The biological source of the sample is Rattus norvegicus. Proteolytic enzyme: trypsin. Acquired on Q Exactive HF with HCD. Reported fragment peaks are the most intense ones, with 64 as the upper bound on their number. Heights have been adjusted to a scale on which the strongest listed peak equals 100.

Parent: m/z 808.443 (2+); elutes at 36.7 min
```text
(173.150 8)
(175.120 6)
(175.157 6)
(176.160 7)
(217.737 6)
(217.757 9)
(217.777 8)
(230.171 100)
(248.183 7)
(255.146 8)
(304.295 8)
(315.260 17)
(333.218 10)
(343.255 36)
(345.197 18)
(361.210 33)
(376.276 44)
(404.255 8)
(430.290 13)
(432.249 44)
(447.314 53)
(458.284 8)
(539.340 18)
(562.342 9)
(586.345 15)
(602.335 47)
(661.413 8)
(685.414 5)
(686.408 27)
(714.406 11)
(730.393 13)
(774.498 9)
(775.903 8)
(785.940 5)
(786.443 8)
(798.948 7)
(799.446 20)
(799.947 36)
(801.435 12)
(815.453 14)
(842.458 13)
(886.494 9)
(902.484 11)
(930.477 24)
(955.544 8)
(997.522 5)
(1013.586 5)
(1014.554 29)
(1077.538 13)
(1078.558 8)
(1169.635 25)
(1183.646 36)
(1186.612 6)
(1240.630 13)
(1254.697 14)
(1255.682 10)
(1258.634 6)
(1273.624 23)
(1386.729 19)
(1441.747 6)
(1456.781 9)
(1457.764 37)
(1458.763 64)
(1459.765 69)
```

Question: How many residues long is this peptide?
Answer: The peptide is 10 residues long.

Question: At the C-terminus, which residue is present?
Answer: It is lysine (K).

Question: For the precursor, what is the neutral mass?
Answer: 1614.871 Da, which is the difference m/z − 1.00728 multiplied by 2.

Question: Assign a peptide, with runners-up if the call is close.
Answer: (tmt)-LSGDQAEFYK(tmt) [high]

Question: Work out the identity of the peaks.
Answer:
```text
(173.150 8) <unassigned>
(175.120 6) <unassigned>
(175.157 6) <unassigned>
(176.160 7) <unassigned>
(217.737 6) <unassigned>
(217.757 9) <unassigned>
(217.777 8) <unassigned>
(230.171 100) <intact tag>
(248.183 7) <unassigned>
(255.146 8) <unassigned>
(304.295 8) <unassigned>
(315.260 17) <a1+>
(333.218 10) <unassigned>
(343.255 36) <b1+>
(345.197 18) <unassigned>
(361.210 33) <unassigned>
(376.276 44) <y1+>
(404.255 8) <unassigned>
(430.290 13) <b2+>
(432.249 44) <unassigned>
(447.314 53) <unassigned>
(458.284 8) <unassigned>
(539.340 18) <y2+>
(562.342 9) <unassigned>
(586.345 15) <unassigned>
(602.335 47) <b4+>
(661.413 8) <unassigned>
(685.414 5) <unassigned>
(686.408 27) <y3+>
(714.406 11) <unassigned>
(730.393 13) <b5+>
(774.498 9) <unassigned>
(775.903 8) <unassigned>
(785.940 5) <unassigned>
(786.443 8) <unassigned>
(798.948 7) <unassigned>
(799.446 20) <precursor-H2O++>
(799.947 36) <precursor-H2O++ isotope>
(801.435 12) <b6+>
(815.453 14) <y4+>
(842.458 13) <unassigned>
(886.494 9) <y5+>
(902.484 11) <a7+>
(930.477 24) <b7+>
(955.544 8) <unassigned>
(997.522 5) <y6-NH3+>
(1013.586 5) <unassigned>
(1014.554 29) <y6+>
(1077.538 13) <b8+>
(1078.558 8) <unassigned>
(1169.635 25) <unassigned>
(1183.646 36) <unassigned>
(1186.612 6) <y8+>
(1240.630 13) <unassigned>
(1254.697 14) <unassigned>
(1255.682 10) <unassigned>
(1258.634 6) <unassigned>
(1273.624 23) <y9+>
(1386.729 19) <unassigned>
(1441.747 6) <unassigned>
(1456.781 9) <unassigned>
(1457.764 37) <unassigned>
(1458.763 64) <unassigned>
(1459.765 69) <unassigned>
```
Likely also present: (tmt)-DLQQQLVDAK(tmt) (2+, m/z 808.47): 447.314 = y2+ | 458.284 = b2+ | 562.342 = y3+ | 586.345 = b3+ | 661.413 = y4+ | 774.498 = y5+ | 842.458 = b5+ | 955.544 = b6+ | 1169.635 = b8+